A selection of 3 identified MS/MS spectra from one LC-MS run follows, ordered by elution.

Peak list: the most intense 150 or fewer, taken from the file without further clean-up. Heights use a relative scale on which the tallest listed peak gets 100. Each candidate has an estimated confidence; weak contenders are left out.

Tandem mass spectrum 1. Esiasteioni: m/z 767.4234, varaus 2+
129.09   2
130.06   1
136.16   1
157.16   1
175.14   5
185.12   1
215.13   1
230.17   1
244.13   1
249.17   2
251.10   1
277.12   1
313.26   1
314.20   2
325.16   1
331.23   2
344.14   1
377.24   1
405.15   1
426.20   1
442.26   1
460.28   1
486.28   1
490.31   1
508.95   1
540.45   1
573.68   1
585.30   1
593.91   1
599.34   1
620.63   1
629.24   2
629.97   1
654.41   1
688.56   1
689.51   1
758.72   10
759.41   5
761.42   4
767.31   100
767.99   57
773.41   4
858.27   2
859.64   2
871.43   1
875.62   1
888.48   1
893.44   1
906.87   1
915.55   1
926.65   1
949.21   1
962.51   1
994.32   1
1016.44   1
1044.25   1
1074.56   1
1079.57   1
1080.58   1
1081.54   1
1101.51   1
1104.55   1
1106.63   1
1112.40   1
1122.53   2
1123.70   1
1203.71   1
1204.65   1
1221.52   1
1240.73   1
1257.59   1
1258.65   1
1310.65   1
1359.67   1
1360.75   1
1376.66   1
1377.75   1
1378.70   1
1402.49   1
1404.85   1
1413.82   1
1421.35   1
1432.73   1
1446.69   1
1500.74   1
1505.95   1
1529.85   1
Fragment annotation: y1 at 175.14 | y2 at 331.23 | y3 at 460.28 | y6 at 773.41 | y7 at 888.48 | y8 at 1016.44 | y8^2 at 508.95 | y11 at 1257.59 | b2 at 277.12 | b4 at 405.15 | b7 at 761.42 | b10 at 1074.56 | b11 at 1203.71 | b12 at 1359.67 | y1-H2O at 157.16 | y2-H2O at 313.26 | y2-NH3 at 314.20 | y3-H2O at 442.26 | y7-NH3 at 871.43 | y11-NH3 at 1240.73 | a2 at 249.17 | a4 at 377.24 | a5 at 490.31 | p-H2O^2 at 758.72 | p-NH3^2 at 759.41 | Imm-Y at 136.16 | b11 13C at 1204.65 | y11 13C at 1258.65 | b12 13C at 1360.75
Sequence: LYAGLKDLAEERR
Estimated confidence: 99%
PTMs: none | Monoisotopic mass: 1532.8311 Da

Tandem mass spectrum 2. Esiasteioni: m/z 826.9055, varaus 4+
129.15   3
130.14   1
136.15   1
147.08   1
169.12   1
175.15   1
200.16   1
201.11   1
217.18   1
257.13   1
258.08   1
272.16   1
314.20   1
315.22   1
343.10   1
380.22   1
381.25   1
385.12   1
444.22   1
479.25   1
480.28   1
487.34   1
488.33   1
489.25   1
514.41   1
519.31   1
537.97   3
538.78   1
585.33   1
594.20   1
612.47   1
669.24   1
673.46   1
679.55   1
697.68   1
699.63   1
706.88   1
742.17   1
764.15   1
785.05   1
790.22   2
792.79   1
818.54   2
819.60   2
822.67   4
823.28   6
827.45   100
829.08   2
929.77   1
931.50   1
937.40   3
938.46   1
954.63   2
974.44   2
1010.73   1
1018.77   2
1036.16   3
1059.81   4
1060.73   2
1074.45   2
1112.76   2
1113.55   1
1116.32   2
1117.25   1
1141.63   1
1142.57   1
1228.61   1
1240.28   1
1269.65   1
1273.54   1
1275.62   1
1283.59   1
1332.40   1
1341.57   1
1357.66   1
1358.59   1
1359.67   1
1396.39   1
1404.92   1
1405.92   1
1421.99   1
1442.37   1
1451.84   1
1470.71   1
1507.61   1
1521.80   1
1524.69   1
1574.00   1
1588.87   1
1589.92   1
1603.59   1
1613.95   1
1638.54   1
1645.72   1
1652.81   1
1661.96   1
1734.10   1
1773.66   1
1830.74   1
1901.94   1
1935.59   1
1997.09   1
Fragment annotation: y1 at 175.15 | y4 at 519.31 | y8 at 937.40 | y9 at 1074.45 | y9^2 at 537.97 | y12 at 1357.66 | y17^2 at 954.63 | y18^2 at 1018.77 | y25^2 at 1396.39 | y25^3 at 931.50 | y28^3 at 1036.16 | b2 at 200.16 | b3 at 314.20 | b4 at 385.12 | b5 at 514.41 | b11 at 1141.63 | b12 at 1269.65 | b13^2 at 699.63 | b14^2 at 764.15 | b17^3 at 612.47 | b19^3 at 669.24 | b20^3 at 706.88 | b21^2 at 1116.32 | b22^3 at 790.22 | b26^3 at 929.77 | y11-NH3 at 1283.59 | y18-H2O^3 at 673.46 | p-H2O^4 at 822.67 | y8 13C at 938.46 | b11 13C at 1142.57 | y12 13C at 1358.59
Sequence: KANAEELASNLKQEGHNLGLLHGDMDQSER
Estimated confidence: 99%
PTMs: none | Monoisotopic mass: 3303.5902 Da

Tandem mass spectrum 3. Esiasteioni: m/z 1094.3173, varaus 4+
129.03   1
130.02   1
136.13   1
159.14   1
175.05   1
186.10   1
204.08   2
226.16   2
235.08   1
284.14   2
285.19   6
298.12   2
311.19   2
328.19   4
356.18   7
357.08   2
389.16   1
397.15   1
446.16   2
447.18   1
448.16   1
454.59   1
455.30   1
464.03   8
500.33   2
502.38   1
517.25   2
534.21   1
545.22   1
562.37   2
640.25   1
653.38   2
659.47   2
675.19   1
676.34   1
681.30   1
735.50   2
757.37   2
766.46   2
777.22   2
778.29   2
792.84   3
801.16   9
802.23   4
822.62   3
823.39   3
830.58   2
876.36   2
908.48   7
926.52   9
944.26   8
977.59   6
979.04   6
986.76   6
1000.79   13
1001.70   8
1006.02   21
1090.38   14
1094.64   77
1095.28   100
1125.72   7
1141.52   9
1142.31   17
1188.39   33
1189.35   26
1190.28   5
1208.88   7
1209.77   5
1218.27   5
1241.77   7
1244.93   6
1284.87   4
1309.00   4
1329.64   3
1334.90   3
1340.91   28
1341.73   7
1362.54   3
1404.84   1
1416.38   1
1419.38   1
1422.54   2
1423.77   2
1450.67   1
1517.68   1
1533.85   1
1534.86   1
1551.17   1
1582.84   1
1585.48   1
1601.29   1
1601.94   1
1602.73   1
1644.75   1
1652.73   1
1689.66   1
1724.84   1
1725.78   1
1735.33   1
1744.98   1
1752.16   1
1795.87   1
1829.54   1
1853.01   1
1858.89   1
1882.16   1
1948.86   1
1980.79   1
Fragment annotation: y8 at 926.52 | y8^2 at 464.03 | y11^2 at 659.47 | y13^2 at 801.16 | y20^2 at 1188.39 | y20^3 at 792.84 | y21^2 at 1244.93 | y32^3 at 1241.77 | b3 at 285.19 | b4 at 356.18 | b7 at 653.38 | b11 at 1125.72 | b18^2 at 944.26 | b19^2 at 1000.79 | y1-H2O at 129.03 | b8-NH3 at 735.50 | a4 at 328.19 | Imm-Y at 136.13 | Imm-W at 159.14 | b4 13C at 357.08
Sequence: LGNAPAEVDEEGKDINPHIPQYISSVPWYIDPSKRPTLK
Estimated confidence: 90%
PTMs: none | Monoisotopic mass: 4373.2332 Da

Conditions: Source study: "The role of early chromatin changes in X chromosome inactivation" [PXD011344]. Biological source: Mus musculus. The sample: strain: TX1072 female embryonic stem cell line or derived clone; material: embryonic stem cell nuclear extract; extract: anti-FLAG immunoprecipitation, on-bead digest. The peptides come from proteins digested with trypsin. Recorded with HCD fragmentation (instrument: Orbitrap Fusion). Low-resolution MS/MS; allow 0.5 m/z on fragment masses.